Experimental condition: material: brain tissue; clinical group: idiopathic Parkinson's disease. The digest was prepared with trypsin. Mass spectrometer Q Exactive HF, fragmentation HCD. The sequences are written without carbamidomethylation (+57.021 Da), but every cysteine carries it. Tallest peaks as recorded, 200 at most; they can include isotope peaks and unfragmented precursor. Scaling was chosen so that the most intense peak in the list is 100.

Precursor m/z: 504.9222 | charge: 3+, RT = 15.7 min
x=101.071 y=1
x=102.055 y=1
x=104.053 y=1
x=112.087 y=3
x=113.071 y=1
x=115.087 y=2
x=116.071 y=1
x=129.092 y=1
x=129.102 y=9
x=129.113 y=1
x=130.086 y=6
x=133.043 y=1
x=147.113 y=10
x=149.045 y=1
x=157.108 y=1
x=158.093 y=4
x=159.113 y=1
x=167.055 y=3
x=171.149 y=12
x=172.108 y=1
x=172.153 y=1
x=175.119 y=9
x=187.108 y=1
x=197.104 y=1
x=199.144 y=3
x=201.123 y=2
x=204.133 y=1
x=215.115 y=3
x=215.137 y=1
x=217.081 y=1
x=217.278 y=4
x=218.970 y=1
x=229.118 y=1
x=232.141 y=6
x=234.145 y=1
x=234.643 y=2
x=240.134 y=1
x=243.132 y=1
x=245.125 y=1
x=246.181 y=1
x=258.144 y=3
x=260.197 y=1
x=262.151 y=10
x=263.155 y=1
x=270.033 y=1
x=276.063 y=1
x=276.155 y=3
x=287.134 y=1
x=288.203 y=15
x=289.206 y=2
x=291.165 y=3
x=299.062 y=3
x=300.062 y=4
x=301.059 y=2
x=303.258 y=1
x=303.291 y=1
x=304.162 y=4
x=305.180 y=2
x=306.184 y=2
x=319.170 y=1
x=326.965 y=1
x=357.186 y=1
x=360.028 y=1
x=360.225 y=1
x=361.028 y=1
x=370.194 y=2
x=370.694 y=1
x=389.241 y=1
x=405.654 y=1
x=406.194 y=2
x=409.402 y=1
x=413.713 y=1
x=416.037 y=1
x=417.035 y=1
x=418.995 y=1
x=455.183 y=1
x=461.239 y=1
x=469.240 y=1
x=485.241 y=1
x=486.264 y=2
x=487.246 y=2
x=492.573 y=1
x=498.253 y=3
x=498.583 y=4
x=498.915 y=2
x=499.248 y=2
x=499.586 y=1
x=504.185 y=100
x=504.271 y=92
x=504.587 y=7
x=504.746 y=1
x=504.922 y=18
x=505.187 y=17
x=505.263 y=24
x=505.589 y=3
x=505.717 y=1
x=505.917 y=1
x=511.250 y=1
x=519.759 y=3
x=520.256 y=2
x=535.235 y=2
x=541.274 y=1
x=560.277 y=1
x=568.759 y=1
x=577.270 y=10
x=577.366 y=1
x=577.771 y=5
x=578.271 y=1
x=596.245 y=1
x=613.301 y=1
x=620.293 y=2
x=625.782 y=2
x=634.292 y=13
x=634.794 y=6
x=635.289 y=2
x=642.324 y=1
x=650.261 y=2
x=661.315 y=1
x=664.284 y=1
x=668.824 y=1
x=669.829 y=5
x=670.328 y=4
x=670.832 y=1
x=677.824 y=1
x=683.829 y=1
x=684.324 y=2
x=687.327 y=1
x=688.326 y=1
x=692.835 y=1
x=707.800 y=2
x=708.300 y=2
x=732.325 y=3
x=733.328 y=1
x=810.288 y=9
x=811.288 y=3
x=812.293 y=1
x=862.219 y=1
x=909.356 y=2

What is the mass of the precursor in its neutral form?
(m/z − 1.00728) × 3 = 1511.745 Da.

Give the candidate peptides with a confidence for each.
RAEQQGRPDDNVK 0.99

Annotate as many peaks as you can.
101.071 immonium Q, 102.055 immonium E, 112.087 immonium R-NH3, 129.102 y1-H2O, 129.113 a1, 130.086 y1-NH3, 147.113 y1, 246.181 y2, 287.134 y5-NH3++, 357.186 b3, 360.225 y3, 413.713 b7++, 485.241 b4, 499.248 p-NH3+++, 499.586 p-NH3+++ 13C, 504.922 p+++, 511.250 b9-NH3++, 519.759 b9++, 520.256 b9++ 13C, 568.759 b10-NH3++, 577.270 b10++, 577.771 b10++ 13C, 578.271 b10++ 13C2, 613.301 b5, 625.782 b11-NH3++, 634.292 b11++, 634.794 b11++ 13C, 635.289 b11++ 13C2, 669.829 y12-H2O++, 670.328 y12-H2O++ 13C, 670.832 y12-H2O++ 13C2, 683.829 b12++, 687.327 y6, 688.326 y6 13C

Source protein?
Adenylate kinase isoenzyme 5 (AK5, Q9Y6K8), residues 257 to 269.